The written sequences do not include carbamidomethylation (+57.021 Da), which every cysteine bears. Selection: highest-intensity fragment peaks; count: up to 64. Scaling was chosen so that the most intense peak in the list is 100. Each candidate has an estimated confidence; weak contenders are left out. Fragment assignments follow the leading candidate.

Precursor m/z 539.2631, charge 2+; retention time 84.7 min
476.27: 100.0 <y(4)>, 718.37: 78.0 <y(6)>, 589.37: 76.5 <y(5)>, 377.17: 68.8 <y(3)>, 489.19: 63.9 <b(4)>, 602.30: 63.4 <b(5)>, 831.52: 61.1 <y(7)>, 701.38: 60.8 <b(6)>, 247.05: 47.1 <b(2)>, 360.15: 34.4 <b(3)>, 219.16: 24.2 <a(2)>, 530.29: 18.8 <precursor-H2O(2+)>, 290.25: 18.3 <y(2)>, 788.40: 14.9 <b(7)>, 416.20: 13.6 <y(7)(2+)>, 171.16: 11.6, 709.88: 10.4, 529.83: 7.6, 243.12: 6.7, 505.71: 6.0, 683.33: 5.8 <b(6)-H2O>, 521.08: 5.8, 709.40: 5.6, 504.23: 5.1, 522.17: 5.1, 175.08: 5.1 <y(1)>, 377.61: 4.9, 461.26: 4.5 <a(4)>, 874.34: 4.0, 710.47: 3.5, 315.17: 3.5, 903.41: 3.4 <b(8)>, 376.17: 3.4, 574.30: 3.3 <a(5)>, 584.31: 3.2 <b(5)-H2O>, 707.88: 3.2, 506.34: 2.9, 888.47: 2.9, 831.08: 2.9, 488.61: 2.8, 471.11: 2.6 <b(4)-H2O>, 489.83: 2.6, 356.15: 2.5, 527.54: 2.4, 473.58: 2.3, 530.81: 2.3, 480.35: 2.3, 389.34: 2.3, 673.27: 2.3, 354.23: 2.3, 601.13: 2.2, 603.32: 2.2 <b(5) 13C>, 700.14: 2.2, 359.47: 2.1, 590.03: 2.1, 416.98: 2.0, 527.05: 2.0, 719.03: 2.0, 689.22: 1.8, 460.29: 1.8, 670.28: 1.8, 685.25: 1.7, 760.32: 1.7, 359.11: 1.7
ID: DMLEIVSDR
Match confidence: 0.99
PTMs: none
Elemental formula: C44H76N12O17S
Monoisotopic mass: 1076.5172 Da
Mass error: -5.2 ppm
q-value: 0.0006
Precursor neutral mass: 1076.512 Da

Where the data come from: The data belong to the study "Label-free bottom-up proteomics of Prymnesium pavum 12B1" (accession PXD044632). Taxon: Prymnesium parvum. Sample details: strain: 12B1; material: lyophilized cell pellet; extract: tryptic peptides (urea/SDS lysate). Peptides were generated by digestion with trypsin. The measurements used Orbitrap Fusion as the mass spectrometer and CID for fragmentation. The fragment scans are low resolution (about ±0.5 m/z).